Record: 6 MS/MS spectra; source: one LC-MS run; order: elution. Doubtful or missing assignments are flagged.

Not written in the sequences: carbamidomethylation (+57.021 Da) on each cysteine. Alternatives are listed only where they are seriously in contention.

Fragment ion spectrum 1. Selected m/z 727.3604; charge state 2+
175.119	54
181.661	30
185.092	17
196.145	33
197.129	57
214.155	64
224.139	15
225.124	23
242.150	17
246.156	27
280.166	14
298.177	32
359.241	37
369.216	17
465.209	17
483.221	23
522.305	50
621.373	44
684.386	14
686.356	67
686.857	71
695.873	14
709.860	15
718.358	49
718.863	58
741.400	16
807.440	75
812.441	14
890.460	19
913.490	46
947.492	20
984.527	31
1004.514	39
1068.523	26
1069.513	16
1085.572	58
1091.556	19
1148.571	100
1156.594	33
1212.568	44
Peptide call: QLGSGGM(ox)GEVYLAR (confidence 99%)
Elemental formula: C61H100N18O21S
Monoisotopic mass: 1452.7031 Da
Precursor mass error: +2.2 ppm
Protein's organism: Mycobacterium tuberculosis
Measured neutral mass: 1452.706 Da
Fragment matches:
175.119	y1
214.155	a2
224.139	b2-H2O
225.124	b2-NH3
242.150	b2
246.156	y2
359.241	y3
483.221	b6-NH3
522.305	y4
621.373	y5
718.358	precursor-H2O++
718.863	precursor-H2O++ isotope
807.440	y7
947.492	y9-CH4SO
1004.514	y10-CH4SO
1068.523	y10
1091.556	y11-CH4SO
1148.571	y12-CH4SO
1212.568	y12

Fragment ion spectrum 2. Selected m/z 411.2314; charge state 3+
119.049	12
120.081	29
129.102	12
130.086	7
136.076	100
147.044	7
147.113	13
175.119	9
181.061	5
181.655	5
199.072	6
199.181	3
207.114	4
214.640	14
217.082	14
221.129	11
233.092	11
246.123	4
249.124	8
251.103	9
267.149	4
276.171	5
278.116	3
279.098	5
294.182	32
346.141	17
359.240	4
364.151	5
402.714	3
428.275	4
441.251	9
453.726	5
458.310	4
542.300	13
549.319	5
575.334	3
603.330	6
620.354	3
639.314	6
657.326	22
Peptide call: ILVFTDDPRR (confidence 90%)
Elemental formula: C55H90N16O16
Monoisotopic mass: 1230.6721 Da
Precursor mass error: +0.2 ppm
Protein's organism: Mycobacterium tuberculosis
Measured neutral mass: 1230.672 Da
Fragment matches:
120.081	Imm-F
175.119	y1
199.181	a2
214.640	y3++
428.275	y3
453.726	y7++

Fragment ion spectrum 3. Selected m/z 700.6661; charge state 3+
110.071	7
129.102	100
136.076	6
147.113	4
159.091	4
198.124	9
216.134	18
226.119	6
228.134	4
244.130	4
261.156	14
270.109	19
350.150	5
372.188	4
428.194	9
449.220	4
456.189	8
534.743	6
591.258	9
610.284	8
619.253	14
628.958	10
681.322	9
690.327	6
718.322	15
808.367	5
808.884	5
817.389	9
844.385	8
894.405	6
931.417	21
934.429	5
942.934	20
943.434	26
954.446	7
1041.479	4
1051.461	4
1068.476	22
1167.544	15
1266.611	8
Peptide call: SKPGDWYVVHSYAGYENK (confidence 99%)
Elemental formula: C97H134N24O29
Monoisotopic mass: 2098.9749 Da
Precursor mass error: +0.8 ppm
Protein's organism: Mycobacterium tuberculosis
Measured neutral mass: 2098.976 Da
Fragment matches:
110.071	Imm-H
129.102	y1-H2O
136.076	Imm-Y
147.113	y1
159.091	Imm-W
198.124	b2-H2O
216.134	b2
244.130	y2-NH3
261.156	y2
270.109	internal-PGD
350.150	internal-WY
372.188	y3-H2O
449.220	internal-WYV
456.189	internal-PGDW
534.743	y9++
610.284	y5
619.253	internal-PGDWY
628.958	y16+++
681.322	y6
718.322	internal-PGDWYV
844.385	y7
894.405	y15++
931.417	y8
942.934	y16++
943.434	y16++ isotope
1068.476	y9
1167.544	y10
1266.611	y11

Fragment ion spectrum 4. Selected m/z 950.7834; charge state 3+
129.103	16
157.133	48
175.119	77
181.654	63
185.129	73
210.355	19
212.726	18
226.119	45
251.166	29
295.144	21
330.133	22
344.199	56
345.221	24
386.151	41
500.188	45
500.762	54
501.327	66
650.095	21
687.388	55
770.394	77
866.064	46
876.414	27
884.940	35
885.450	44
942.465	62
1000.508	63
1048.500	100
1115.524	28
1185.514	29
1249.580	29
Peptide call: LAAPGACNPDDQTPLVDDTPDADAVRR (confidence 90%)
Elemental formula: C117H188N36O45S
Monoisotopic mass: 2849.3250 Da
Precursor mass error: +1.2 ppm
Protein's organism: Mycobacterium tuberculosis
Measured neutral mass: 2849.328 Da
Fragment matches:
157.133	a2
175.119	y1
185.129	b2
226.119	internal-APG
251.166	y4++
344.199	y6++
386.151	internal-PGAC
500.762	y9++
501.327	y4
687.388	y6
770.394	y14++
884.940	y16++
942.465	y17++
1000.508	y9
1048.500	y19++
1249.580	y23++

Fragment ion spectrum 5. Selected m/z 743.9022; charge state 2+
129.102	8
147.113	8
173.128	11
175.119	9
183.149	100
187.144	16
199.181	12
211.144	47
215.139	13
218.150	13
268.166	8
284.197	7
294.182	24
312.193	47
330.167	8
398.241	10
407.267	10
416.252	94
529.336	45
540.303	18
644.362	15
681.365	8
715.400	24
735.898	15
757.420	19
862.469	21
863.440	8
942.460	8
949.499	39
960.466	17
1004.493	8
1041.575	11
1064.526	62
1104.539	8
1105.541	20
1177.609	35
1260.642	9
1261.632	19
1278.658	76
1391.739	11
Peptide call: LLGVTCLEELSPR (confidence 90%)
Elemental formula: C64H111N17O21S
Monoisotopic mass: 1485.7861 Da
Precursor mass error: +2.5 ppm
Protein's organism: Mycobacterium tuberculosis
Measured neutral mass: 1485.790 Da
Fragment matches:
175.119	y1
199.181	a2
284.197	b3
757.420	b7
1104.539	y9
1260.642	y11

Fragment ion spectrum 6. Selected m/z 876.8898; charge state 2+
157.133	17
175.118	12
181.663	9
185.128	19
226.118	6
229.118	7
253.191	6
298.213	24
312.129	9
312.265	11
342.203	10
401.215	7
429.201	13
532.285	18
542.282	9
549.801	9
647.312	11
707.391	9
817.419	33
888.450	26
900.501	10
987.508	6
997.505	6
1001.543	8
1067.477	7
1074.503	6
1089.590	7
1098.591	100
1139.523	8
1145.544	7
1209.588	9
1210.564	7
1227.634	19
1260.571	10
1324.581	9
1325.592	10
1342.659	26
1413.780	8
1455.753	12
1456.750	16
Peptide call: SGAGGVDAADWAEM(ox)LMR (confidence 35%) / SGAGGVDAADWAEMLM(ox)R (confidence 25%)
Measured neutral mass: 1751.765 Da
Fragment matches for the first candidate:
175.118	y1
312.129	b5-H2O
401.215	a6
429.201	b6
1067.477	y8
1074.503	y9-CH4SO
1145.544	y10-CH4SO
1260.571	y11-CH4SO
1324.581	y11
1325.592	y11 isotope
Likely co-fragmented peptide: ALILDEPLAGLDAASQR, 2+, precursor 876.98. Ions: b2 185.128, b3 298.213, y5 532.285, y6 647.312, y8 817.419, y9 888.450, y10 1001.543, y11 1098.591, y12 1227.634, y13 1342.659, y14 1455.753

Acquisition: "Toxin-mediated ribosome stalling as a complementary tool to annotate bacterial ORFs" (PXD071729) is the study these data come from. Source organism: Mycobacterium tuberculosis H37Rv. The proteins were cleaved with trypsin. Which instrument? Orbitrap Eclipse.